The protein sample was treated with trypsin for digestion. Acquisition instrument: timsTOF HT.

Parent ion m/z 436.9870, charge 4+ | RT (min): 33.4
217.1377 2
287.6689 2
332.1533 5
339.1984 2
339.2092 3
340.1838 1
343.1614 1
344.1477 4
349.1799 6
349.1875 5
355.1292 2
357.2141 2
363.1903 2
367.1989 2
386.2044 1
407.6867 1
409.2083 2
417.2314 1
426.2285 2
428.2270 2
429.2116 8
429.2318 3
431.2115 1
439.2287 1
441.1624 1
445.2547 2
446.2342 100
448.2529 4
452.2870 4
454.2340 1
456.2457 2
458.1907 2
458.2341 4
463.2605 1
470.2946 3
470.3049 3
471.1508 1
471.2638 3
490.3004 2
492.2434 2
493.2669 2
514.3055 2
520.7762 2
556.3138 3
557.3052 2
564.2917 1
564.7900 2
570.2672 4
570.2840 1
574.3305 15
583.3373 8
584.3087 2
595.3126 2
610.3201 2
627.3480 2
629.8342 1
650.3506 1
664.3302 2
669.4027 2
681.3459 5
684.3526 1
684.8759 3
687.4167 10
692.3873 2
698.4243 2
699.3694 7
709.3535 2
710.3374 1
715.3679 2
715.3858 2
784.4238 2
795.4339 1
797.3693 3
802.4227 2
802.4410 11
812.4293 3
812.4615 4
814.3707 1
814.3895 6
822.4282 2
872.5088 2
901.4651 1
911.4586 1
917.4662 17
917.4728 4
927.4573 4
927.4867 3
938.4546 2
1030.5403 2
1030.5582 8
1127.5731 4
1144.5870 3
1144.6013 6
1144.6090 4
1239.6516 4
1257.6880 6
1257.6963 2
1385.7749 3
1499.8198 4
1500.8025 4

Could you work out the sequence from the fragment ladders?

Precursor (4+) at m/z 436.9870: neutral mass 1743.919 Da.

Stepping through the y ions from the C-terminus, beginning from water plus a proton (19.018):
y(n) 349.1799: +330.1621 = a gap that this step does not resolve
y(n) 446.2342: +97.0543 = P
y(n) 574.3305: +128.0963 = K
y(n) 687.4167: +113.0862 = L/I
y(n) 802.4410: +115.0243 = D
y(n) 917.4662: +115.0252 = D
y(n) 1030.5582: +113.0920 = L/I
y(n) 1144.6013: +114.0431 = N
y(n) 1257.6880: +113.0867 = L/I
y(n) 1385.7749: +128.0869 = K
y(n) 1500.8025: +115.0276 = D
Gap from the last y ion to MH+: 244.12 = a gap consistent with F + P, or L/I + M

So far the sequence reads [244.12 Da]DKLNLDDLKP[330.1621 Da], with masses in place of the unread parts. L is written for L/I.

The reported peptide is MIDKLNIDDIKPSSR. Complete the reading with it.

The gap of 244.12 is MI, calculated 244.125.
The gap of 330.1621 is SSR, calculated 330.165.
The whole peptide comes to 1743.919 Da, against 1743.919 measured.

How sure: 0.99
Peak assignments: 446.2342 y4 | 917.4662 y8 | 574.3305 y5 | 802.4410 y7 | 687.4167 y6 | 429.2116 y4-NH3 | 583.3373 b5-H2O | 1030.5582 y9 | 1144.6013 y10 | 349.1799 y3 | 1257.6880 y11 | 349.1875 b6-H2O++ | 332.1533 y3-NH3 | 344.1477 int. IDD | 1500.8025 y13 | 1239.6516 y11-H2O | 1127.5731 y10-NH3 | 556.3138 y5-H2O | 1385.7749 y12 | 684.8759 y12-NH3++ | 470.2946 int. IDKL | 458.1907 int. NIDD | 557.3052 y5-NH3 | 715.3858 b6 | 669.4027 y6-H2O | 584.3087 b5-NH3 | 217.1377 a2 | 357.2141 int. IDK | 428.2270 y4-H2O | 287.6689 y5++ | 564.7900 y10-NH3++ M+1 | 784.4238 y7-H2O | 456.2457 int. LNID | 564.2917 y10-NH3++ | 650.3506 b11++ | 343.1614 int. NID